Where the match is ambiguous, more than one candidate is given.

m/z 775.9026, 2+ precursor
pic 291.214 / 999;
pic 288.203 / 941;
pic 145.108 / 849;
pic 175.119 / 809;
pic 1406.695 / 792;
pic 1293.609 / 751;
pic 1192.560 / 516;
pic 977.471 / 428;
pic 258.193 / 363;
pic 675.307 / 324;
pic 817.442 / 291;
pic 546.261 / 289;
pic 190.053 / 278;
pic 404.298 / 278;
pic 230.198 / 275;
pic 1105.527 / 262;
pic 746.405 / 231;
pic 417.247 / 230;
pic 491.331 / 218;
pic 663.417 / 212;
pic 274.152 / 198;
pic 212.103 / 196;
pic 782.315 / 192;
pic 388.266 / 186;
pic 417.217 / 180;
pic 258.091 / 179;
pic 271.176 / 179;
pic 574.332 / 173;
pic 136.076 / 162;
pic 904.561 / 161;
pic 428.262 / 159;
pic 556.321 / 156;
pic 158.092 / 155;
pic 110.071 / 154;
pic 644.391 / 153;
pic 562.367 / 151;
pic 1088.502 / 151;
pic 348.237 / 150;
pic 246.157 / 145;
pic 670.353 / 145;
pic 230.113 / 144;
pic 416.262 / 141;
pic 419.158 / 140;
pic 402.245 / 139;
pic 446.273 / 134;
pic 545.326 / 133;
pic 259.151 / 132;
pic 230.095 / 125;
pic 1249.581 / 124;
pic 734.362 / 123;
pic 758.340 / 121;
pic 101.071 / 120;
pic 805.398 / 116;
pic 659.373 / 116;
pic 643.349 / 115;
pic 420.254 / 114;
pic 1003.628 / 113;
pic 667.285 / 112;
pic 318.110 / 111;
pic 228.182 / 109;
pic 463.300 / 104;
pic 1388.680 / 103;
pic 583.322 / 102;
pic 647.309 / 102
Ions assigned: y1 175.119; y2 288.203; y3 417.247; y5 659.373; y6 746.405; y7 817.442; y8 977.471; y9 1105.527; y10 1192.560; y11 1293.609; y11 2+ 647.309; b1 258.193; b3 446.273; b4 574.332; b5 734.362; b6 805.398; y1-NH3 158.092; y2-NH3 271.176; y9-NH3 1088.502; b3-H2O 428.262; b4-H2O 556.321; a1 230.198; Imm-Q 101.071; whole tag 145.108
Call: [+144.1021]-LTSQC[+57.0215]ASLEELR
Est. probability: 0.99
Modified residues: an iTRAQ 4-plex tag on the N-terminus and carbamidomethylation on C5; Formula: C61[13C]3H111N18[15N]O23S; Theoretical neutral mass: 1549.7892 Da; Precursor mass error: +0.9 ppm; Explained intensity: 49%; Bond coverage: 10 of 11; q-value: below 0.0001; Protein match: Protein adenylyltransferase SelO, mitochondrial (Selenoo, Q9DBC0); Location: 481-492; Species: Mus musculus; Precursor neutral mass: 1549.791 Da

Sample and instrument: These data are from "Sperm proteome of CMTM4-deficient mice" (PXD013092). Organism of origin: Mus musculus. Sample details: material: sperm; itraq mix: Cmtm4 knockout and wild type. Digestion: trypsin. Acquisition instrument: Q Exactive.